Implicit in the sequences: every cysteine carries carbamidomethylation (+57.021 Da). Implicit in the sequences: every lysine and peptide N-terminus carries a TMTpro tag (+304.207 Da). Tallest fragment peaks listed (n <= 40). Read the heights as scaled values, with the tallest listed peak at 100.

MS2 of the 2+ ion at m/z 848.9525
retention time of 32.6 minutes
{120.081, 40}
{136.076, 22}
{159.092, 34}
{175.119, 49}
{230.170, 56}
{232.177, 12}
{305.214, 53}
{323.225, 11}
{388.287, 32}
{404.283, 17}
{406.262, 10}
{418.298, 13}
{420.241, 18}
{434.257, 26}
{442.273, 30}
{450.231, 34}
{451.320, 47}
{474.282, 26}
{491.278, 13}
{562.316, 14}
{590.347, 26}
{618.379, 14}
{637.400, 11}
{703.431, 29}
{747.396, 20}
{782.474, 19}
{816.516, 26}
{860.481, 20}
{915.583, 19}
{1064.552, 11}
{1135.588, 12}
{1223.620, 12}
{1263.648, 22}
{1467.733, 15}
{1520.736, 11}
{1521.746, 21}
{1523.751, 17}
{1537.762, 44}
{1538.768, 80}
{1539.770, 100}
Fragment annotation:
mz,ion
175.119,y1 +R
474.282,y3 +WL
1064.552,y8
1135.588,y9 +A
1263.648,y10 +Q
434.257,b1 +E
562.316,b2 +Q
747.396,b4 +AN
860.481,b5 +L
1223.620,b8 +FSE
406.262,a1
120.081,immonium F
159.092,immonium W
305.214,tag ion
Best match: EQANLFSEWLR
Certainty: 99%
Next best: none
Chemical formula: C71[13C]7H118N18[15N]2O22; Theoretical neutral mass: 1695.8905 Da; Intensity explained: 32%; Order taken from the database: F6-E8, W9-L10
Likely interfering peptide: DAVLLVFANK (2+, m/z 849.53): y1 451.320, b2 491.278, b3 590.347, b4 703.431, b5 816.516, b6 915.583

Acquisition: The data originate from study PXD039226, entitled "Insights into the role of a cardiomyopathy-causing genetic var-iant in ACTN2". The sample was obtained from Mus musculus. The sample: strain: C57BL/6J; material: embryonic heart ventricle; time: embryonic day 15.5; multiplexed genotypes: wild type and homozygous Actn2 p.Met228Thr (6 each). Proteins were cut into peptides with trypsin. These spectra were measured on Q Exactive HF.